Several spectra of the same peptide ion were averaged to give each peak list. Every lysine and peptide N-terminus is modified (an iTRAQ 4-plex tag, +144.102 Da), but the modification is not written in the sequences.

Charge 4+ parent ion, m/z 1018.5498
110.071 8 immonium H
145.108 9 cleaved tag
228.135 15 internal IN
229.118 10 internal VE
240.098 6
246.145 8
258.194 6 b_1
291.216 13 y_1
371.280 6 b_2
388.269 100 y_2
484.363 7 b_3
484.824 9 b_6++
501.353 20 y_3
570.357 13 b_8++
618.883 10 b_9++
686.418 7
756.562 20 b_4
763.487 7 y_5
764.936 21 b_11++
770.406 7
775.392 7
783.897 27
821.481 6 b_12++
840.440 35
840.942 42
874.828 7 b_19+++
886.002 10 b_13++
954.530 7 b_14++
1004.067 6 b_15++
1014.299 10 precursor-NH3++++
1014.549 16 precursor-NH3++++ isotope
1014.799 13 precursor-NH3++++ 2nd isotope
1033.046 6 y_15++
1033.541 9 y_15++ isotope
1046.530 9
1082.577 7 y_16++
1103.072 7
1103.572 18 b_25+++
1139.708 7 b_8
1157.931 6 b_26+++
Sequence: LLIKPDGNPYEIEHVVEKDINDNDDYVLPK [confident]
Molecular formula: C173[13C]12H292N42[15N]4O56 | Backbone bonds with an ion: 18 of 29

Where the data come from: Derived from Plasmodium falciparum. The fragments were produced by HCD.